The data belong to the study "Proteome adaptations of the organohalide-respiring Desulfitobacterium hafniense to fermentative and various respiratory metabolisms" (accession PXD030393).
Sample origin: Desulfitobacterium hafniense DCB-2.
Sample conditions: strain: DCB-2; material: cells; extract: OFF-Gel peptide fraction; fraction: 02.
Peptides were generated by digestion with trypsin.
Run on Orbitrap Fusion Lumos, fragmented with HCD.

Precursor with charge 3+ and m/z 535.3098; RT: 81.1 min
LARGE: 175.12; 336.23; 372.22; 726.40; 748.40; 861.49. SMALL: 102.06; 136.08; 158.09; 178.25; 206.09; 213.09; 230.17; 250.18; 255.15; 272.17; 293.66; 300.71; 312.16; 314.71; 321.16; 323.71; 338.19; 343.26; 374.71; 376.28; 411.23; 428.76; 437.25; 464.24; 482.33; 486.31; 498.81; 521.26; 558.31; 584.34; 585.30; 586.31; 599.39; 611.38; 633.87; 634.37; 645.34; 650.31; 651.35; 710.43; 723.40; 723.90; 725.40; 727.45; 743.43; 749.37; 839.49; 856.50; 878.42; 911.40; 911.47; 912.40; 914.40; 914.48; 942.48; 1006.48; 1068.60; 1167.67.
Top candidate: (+229.16)-IREDLPDVVYR 99%
Molecular formula: C69[13C]4H119N18[15N]O21; Precursor error: +8.9 ppm; Bond coverage: 10 of 10; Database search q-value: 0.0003; Protein: Protein translocase subunit SecA (secA, Q24MT3); Organism: Desulfitobacterium hafniense; Observed mass: 1602.908 Da; Peptide ends: one end was not made by the enzyme; Residues whose order the peaks leave open: none
Peak labels:
- y1, 175.12
- y2, 338.19
- y3, 437.25
- y5, 651.35
- y6, 748.40
- y6^2, 374.71
- y7, 861.49
- b1, 343.26
- b2^2, 250.18
- b3^2, 314.71
- b4, 743.43
- b4^2, 372.22
- b5^2, 428.76
- b7, 1068.60
- b8, 1167.67
- b8^2, 584.34
- b9^2, 633.87
- y1-NH3, 158.09
- y2-NH3, 321.16
- b2-NH3, 482.33
- b3-NH3, 611.38
- b4-NH3, 726.40
- b5-NH3, 839.49
- internal PD, 213.09
- internal PDV, 312.16
- internal PDVV, 411.23
- imm E, 102.06
- imm Y, 136.08
- tag ion, 230.17
- b9^2 M+1, 634.37